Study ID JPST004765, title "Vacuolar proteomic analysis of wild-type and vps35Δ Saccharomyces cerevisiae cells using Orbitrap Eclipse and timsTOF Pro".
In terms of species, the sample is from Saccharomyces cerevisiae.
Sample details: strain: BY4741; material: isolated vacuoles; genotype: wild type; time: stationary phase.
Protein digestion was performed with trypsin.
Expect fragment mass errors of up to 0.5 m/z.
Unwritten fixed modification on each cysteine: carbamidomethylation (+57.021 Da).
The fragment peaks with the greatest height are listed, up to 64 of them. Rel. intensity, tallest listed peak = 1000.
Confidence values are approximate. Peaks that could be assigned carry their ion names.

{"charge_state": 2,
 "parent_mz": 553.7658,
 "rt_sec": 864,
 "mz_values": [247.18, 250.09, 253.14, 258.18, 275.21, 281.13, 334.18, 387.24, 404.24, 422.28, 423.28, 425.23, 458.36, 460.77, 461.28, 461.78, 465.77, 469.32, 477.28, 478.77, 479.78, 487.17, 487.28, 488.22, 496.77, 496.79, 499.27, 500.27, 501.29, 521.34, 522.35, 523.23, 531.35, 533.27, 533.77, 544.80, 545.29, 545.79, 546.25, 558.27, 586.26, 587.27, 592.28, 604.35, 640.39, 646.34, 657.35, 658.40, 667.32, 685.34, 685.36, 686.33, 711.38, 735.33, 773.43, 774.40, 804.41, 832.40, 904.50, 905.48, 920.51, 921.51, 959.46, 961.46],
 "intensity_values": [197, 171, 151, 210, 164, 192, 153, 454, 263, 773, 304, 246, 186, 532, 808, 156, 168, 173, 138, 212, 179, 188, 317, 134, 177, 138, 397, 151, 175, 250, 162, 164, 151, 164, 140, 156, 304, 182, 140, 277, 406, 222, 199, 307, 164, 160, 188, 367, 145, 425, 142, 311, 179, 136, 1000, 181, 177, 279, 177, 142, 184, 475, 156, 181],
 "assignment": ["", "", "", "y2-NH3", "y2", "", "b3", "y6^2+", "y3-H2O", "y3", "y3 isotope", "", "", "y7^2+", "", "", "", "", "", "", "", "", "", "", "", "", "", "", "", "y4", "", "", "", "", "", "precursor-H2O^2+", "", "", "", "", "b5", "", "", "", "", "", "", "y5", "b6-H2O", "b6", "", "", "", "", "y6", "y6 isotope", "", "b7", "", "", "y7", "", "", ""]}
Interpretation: DAFDHVFQK
P(correct): 99%
Modifications: none | Formula: C51H71N13O15 | Intensity explained: 39% | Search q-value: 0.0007 | From protein: NADPH-dependent methylglyoxal reductase GRE2 (GRE2, Q12068) | Residues the ladder does not order: D1-A2, Q8-K9